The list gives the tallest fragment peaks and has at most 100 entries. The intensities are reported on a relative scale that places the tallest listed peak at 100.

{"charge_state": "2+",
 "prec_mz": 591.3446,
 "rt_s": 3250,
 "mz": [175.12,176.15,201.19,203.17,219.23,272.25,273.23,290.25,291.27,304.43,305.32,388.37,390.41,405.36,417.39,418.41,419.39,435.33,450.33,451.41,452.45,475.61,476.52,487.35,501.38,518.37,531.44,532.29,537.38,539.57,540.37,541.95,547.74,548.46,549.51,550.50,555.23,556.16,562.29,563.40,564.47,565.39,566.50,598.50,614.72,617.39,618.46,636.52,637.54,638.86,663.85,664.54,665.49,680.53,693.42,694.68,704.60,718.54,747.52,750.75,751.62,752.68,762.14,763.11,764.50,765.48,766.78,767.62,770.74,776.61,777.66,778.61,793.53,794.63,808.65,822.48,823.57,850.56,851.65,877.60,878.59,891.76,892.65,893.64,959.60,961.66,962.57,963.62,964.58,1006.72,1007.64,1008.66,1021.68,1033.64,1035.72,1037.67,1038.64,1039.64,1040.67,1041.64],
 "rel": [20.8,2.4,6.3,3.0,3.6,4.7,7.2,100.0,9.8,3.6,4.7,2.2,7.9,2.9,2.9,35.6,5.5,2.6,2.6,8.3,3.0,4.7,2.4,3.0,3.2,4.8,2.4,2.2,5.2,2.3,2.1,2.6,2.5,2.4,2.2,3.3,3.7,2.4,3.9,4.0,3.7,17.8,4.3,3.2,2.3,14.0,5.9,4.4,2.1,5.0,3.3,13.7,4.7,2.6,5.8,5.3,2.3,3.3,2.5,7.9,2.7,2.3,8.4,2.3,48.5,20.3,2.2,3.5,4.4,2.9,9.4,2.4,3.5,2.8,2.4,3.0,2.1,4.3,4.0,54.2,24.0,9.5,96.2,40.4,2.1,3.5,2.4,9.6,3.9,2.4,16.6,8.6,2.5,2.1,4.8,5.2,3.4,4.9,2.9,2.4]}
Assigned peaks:
* 175.12 = y1 +R
* 290.25 = y2 +D
* 405.36 = y3 +D
* 518.37 = y4 +L
* 617.39 = y5 +V
* 764.50 = y6 +F
* 418.41 = b1 +[iTRAQ8plex]-L
* 565.39 = b2 +F
* 664.54 = b3 +V
* 777.66 = b4 +L
* 892.65 = b5 +D
* 1007.64 = b6 +D
* 272.25 = y2-H2O
* 273.23 = y2-NH3
* 390.41 = a1
* 537.38 = a2
* 636.52 = a3
* 419.39 = b1 isotope
* 566.50 = b2 isotope
* 618.46 = y5 isotope
* 665.49 = b3 isotope
* 765.48 = y6 isotope
* 778.61 = b4 isotope
* 893.64 = b5 isotope
* 1008.66 = b6 isotope
Call: [iTRAQ8plex]-LFVLDDR
Confidence: 0.99
Molecular formula: C47[13C]7H88N13[15N]O15
Monoisotopic mass: 1180.6759 Da
Matched intensity: 59%

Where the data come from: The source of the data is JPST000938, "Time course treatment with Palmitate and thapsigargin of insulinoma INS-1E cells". The sample was taken from Rattus rattus. Digestion of the proteins employed trypsin. Spectra from LTQ Orbitrap Velos, fragmentation method CID. Fragment masses are of low resolution, good to about 0.5 m/z.